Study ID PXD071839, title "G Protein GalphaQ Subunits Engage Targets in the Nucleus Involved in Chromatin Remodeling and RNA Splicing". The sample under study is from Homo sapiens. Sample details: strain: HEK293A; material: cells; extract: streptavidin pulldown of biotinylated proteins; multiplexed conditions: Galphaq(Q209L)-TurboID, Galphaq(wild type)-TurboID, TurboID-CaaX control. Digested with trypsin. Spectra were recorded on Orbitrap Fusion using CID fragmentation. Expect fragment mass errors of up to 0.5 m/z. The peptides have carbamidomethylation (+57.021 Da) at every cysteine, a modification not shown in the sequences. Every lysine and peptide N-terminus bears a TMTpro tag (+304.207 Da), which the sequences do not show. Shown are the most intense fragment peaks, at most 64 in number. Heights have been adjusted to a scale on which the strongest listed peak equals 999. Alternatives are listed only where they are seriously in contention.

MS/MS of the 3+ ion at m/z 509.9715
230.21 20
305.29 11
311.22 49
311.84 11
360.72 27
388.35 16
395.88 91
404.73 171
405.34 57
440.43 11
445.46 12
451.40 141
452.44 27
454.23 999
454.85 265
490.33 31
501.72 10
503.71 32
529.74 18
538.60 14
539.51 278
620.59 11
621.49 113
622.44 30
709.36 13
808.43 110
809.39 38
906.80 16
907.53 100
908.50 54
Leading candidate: DMGTVVLGK (fairly high, 85%); else RCSQAVAK (very low, 10%)
Monoisotopic mass: 1526.8987 Da
Error: -4.0 ppm
Backbone bonds with an ion: 4 of 8
Order not shown by the fragments: D1-T4, L7-G8
Ion assignments, assuming the first:
230.21 20 "unknown"
305.29 11 "unknown"
311.22 49 "y3(2+)"
311.84 11 "unknown"
360.72 27 "y4(2+)"
388.35 16 "unknown"
395.88 91 "b5-H2O(2+)"
404.73 171 "b5(2+)"
405.34 57 "unknown"
440.43 11 "unknown"
445.46 12 "unknown"
451.40 141 "y1"
452.44 27 "y1 iso1"
454.23 999 "b6(2+)"
454.85 265 "unknown"
490.33 31 "y2-H2O"
501.72 10 "unknown"
503.71 32 "unknown"
529.74 18 "unknown"
538.60 14 "unknown"
539.51 278 "b8(2+)"
620.59 11 "unknown"
621.49 113 "y3"
622.44 30 "y3 iso1"
709.36 13 "b4"
808.43 110 "b5"
809.39 38 "b5 iso1"
906.80 16 "unknown"
907.53 100 "b6"
908.50 54 "b6 iso1"